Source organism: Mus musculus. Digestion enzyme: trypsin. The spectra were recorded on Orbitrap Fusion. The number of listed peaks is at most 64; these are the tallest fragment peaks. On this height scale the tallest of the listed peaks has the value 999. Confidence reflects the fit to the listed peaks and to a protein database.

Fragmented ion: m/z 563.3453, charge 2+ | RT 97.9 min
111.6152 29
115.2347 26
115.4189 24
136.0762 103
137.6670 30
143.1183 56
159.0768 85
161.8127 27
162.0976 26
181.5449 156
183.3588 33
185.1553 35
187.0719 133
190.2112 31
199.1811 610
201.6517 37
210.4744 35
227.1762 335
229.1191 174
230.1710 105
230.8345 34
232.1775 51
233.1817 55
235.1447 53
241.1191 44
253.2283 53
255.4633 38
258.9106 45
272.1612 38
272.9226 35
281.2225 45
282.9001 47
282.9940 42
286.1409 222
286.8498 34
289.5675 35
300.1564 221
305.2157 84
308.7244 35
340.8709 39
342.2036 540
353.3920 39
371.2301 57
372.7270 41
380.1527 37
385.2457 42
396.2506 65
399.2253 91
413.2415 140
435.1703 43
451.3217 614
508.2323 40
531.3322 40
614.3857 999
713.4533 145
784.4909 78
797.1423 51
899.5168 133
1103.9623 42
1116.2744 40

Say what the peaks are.
451.3217 -> y1 +K(+304.21), 614.3857 -> y2 +Y, 713.4533 -> y3 +V, 784.4909 -> y4 +A, 899.5168 -> y5 +D, 227.1762 -> b2 +IL, 342.2036 -> b3 +D, 413.2415 -> b4 +A, 199.1811 -> a2, 385.2457 -> a4, 159.0768 -> DA-CO internal, 187.0719 -> DA internal, 229.1191 -> LD internal, 286.1409 -> DAV internal, 300.1564 -> LDA internal, 399.2253 -> LDAV internal, 136.0762 -> immonium Y, 305.2157 -> cleaved tag

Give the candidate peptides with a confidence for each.
ILDAVYK(+304.21)
Probability: 0.90
Lower-ranked matches: LLDAVYK(+304.21) (0.05)
I/L variants: identical fragment masses.